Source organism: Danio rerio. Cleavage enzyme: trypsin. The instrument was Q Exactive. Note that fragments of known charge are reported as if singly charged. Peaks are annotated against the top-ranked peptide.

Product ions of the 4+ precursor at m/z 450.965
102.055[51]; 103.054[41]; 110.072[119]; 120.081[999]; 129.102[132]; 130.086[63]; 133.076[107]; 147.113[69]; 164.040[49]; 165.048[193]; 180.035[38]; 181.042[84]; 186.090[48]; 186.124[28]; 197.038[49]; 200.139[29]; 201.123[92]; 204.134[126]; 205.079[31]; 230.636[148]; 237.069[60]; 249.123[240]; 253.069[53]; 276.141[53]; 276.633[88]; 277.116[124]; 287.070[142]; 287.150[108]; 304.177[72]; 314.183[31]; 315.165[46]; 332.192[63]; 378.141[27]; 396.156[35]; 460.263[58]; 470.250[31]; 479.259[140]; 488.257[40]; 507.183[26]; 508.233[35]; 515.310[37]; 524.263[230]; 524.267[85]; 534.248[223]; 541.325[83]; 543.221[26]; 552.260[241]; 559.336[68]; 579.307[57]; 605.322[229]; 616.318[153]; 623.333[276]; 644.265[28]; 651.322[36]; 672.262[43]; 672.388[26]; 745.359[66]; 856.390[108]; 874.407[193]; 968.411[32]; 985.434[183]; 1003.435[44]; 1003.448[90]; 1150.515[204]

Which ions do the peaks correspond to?
imm. E 102.055; imm. H 110.072; imm. F 120.081; y1-H2O 129.102; y1-NH3 130.086; y1 147.113; y2-H2O 186.124; TV internal 201.123; y2 204.134; y6^3 249.123; b4^2 276.633; FE internal 277.116; b2-NH3 287.150; b2 304.177; y3-H2O 314.183; y3-NH3 315.165; y3 332.192; y4 479.259; b4-CH4SO 488.257; a4 524.263; b4-H2O 534.248; EEHF internal 543.221; b4 552.260; y5 616.318; a5 623.333; b5 651.322; y6 745.359; y7-H2O 856.390; y7 874.407; y8-H2O 985.434; y8 1003.448; y9 1150.515

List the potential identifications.
FRM(ox)TVFEEEHFQGK, confident

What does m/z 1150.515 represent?
At m/z 1150.515: y9, corresponding to the last 9 residues (FEEEHFQGK), charge 1+.

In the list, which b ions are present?
b2, b4 and b5.

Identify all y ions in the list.
y1, y2, y3, y4, y5, y6, y7, y8 and y9.

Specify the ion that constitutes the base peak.
For m/z 120.081, the assignment is imm. F: the immonium ion of phenylalanine.